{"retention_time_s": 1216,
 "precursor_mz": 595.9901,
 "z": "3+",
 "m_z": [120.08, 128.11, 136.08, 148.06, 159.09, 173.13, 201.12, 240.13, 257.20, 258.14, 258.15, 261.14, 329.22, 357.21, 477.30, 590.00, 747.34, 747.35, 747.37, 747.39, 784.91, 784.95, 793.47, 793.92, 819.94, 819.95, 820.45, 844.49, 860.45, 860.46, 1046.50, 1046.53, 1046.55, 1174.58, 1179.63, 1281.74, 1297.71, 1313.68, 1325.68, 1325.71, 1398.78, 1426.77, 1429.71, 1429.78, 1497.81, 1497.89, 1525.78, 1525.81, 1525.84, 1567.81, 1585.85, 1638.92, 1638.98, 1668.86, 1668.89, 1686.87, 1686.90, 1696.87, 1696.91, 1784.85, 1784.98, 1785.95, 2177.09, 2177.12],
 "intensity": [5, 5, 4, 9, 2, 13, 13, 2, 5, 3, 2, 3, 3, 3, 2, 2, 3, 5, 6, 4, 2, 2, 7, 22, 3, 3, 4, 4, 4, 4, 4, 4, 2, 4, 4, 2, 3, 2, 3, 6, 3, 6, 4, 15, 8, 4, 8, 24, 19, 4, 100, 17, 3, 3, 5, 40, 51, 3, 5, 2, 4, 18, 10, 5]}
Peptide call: VTGVVRQWLSRGGEIE
How sure: 99%
Competing matches: none found
Modifications: none | Formula: C78H128N24O24 | Theoretical neutral mass: 1784.9533 Da | Matched intensity: 55% | Cleavages seen: 10 of 15 | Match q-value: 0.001 | Protein's organism: Homo sapiens | Residues whose order the peaks leave open: V5-R6, S10-E14
Labelled peaks: y1+ = 148.06; y2+ = 261.14; y7+ = 747.37; y8+ = 860.45; y9+ = 1046.53; y10+ = 1174.58; y12+ = 1429.78; y14+ = 1585.85; y15+ = 1686.90; b2+ = 201.12; b3+ = 258.14; b4+ = 357.21; b14+ = 1525.81; b15+ = 1638.92; b15++ = 819.95; y11-NH3+ = 1313.68; y14-H2O+ = 1567.81; y14-NH3++ = 784.91; y15-H2O+ = 1668.89; b3-H2O+ = 240.13; a2+ = 173.13; a4+ = 329.22; precursor-H2O+++ = 590.00; imm W = 159.09; b15++ isotope = 820.45

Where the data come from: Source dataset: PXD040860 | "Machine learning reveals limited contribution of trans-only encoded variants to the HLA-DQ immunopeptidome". The sample under study is from Homo sapiens. Sample details: run type: fraction series; strain: IHW09072; material: HLA-homozygous B lymphoblastoid cells; medium: RPMI with 15% fetal bovine serum and sodium pyruvate; extract: HLA-DQ-bound peptides (SPVL3 antibody affinity eluate); fraction: RP-HPLC fraction 23. Enzyme: none (no digestion step). Instrument for these spectra: TripleTOF 5600.